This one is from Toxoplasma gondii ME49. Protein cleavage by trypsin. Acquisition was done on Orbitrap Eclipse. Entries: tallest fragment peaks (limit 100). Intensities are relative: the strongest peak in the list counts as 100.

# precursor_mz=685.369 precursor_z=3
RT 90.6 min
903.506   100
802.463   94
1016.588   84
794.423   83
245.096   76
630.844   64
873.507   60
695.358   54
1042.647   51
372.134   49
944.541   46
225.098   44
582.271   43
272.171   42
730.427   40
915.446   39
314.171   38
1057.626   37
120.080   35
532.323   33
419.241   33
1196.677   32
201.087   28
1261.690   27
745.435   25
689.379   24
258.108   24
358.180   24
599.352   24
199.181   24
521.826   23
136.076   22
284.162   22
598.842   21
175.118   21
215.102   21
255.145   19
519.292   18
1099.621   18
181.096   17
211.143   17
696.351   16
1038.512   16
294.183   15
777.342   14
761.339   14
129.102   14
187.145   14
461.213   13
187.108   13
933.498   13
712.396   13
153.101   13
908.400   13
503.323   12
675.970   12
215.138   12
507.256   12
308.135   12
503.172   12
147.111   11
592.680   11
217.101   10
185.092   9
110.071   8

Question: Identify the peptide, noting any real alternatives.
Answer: {"SHM(ox)PLLVPM(ox)LTGNVLFPR": "near certain, 99%"}

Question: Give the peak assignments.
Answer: y1 (175.118), y2 (272.171), y3 (419.241), y4 (532.323), y6 (745.435), y7 (802.463), y8 (903.506), y9 (1016.588), y11^2+ (630.844), b2 (225.098), b3 (372.134), b5 (582.271), b6 (695.358), b7 (794.423), b9 (1038.512), y2-NH3 (255.145), y10-CH4SO (1099.621), y11-CH4SO (1196.677), y11-CH4SO^2+ (598.842), b3-CH4SO (308.135), b7-CH4SO (730.427), int. LT-CO (187.145), int. PL (211.143), int. LT (215.138), int. M(ox)P-CO (217.101), int. M(ox)P (245.096), int. M(ox)PL (358.180), imm(H) (110.071), imm(F) (120.080)

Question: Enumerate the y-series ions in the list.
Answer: y1, y2, y3, y4, y6, y7, y8, y9 and y11.